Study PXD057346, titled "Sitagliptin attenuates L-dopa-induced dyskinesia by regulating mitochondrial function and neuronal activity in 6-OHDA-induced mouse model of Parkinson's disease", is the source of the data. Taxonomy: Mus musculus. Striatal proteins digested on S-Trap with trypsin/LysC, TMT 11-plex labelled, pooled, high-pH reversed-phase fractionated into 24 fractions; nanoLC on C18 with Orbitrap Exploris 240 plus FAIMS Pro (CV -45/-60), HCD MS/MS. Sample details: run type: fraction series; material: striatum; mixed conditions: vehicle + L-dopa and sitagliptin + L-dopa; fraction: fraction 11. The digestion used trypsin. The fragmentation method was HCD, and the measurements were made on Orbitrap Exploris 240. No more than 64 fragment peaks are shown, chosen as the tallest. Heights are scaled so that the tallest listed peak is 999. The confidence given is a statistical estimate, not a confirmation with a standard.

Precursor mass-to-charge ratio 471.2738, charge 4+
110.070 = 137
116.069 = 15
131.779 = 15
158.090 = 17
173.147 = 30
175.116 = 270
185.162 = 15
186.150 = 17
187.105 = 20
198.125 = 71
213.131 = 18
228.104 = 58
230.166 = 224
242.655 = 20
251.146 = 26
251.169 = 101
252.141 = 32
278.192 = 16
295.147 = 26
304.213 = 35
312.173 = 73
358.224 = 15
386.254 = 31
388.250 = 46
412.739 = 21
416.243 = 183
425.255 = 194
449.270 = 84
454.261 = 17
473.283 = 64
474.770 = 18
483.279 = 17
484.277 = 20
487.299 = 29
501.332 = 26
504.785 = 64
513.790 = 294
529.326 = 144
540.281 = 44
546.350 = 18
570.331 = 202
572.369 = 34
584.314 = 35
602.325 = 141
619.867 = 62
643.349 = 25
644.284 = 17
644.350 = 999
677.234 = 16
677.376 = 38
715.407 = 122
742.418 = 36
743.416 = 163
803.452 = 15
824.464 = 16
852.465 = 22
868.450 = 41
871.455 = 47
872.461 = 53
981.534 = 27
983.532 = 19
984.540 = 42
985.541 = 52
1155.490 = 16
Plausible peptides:
#1 [TMT6plex]-WLDVIEK[TMT6plex]DLHR	secure, 99%
Modifications: a TMT 6/10/11-plex tag on the N-terminus and a TMT 6/10/11-plex tag on K7; Chemical formula: C81[13C]8H142N20[15N]2O22; Calculated mass: 1881.0878 Da; Explained intensity: 79%; Backbone bonds with an ion: 10 of 10; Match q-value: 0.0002; Protein: TBC1 domain family member 10B (Tbc1d10b, Q8BHL3); Location: 385-395; Organism: Mus musculus
Fragment ions: imm H (110.070), y1-NH3 (158.090), y1 (175.116), y3++ (213.131), whole tag (230.166), internal LH (251.146), y2-NH3 (295.147), y2 (312.173), a1 (388.250), b1 (416.243), y3 (425.255), y5++ (449.270), internal K[TMT6plex]D (473.283), internal EK[TMT6plex] (487.299), a2 (501.332), y6-H2O++ (504.785), y6++ (513.790), b2 (529.326), y4 (540.281), y7++ (570.331), internal EK[TMT6plex]D-H2O (584.314), internal EK[TMT6plex]D (602.325), y8++ (619.867), b3 (644.350), y9++ (677.376), internal IEK[TMT6plex]D (715.407), b4 (743.416), b6 (985.541)